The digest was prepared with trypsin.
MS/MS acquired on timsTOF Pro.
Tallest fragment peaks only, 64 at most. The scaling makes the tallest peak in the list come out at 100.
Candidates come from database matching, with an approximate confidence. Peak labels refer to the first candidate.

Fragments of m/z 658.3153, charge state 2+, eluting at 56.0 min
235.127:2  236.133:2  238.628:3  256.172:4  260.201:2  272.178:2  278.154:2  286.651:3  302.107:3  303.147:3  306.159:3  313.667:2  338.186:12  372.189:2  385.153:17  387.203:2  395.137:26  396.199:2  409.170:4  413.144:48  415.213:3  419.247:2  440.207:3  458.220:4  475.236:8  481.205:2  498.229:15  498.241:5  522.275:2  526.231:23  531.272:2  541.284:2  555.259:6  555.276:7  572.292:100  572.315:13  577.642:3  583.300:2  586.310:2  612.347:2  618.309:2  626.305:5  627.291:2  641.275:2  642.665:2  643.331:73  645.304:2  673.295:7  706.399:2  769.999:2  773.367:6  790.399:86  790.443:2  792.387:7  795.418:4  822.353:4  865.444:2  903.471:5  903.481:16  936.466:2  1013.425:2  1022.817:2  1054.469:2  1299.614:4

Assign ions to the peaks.
y2 +YR 338.186, y3 +H 475.236, y4 +P 572.292, y5 +A 643.331, y6 +F 790.399, y7 +L 903.481, b3 +(-17.03)-QDW 413.144, b4 +L 526.231, b5 +F 673.295, y3-NH3 458.220, y4-NH3 555.259, y5-NH3 626.305, y6-NH3 773.367, b3-H2O 395.137, b8-NH3++ 481.205, a3 385.153, a5 645.304

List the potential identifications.
* (-17.03)-QDWLFAPHYR: 0.99

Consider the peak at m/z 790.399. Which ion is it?
The ion at m/z 790.399 is y6, corresponding to the last 6 residues (FAPHYR), charge 1+.

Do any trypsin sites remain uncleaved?
Count: 0.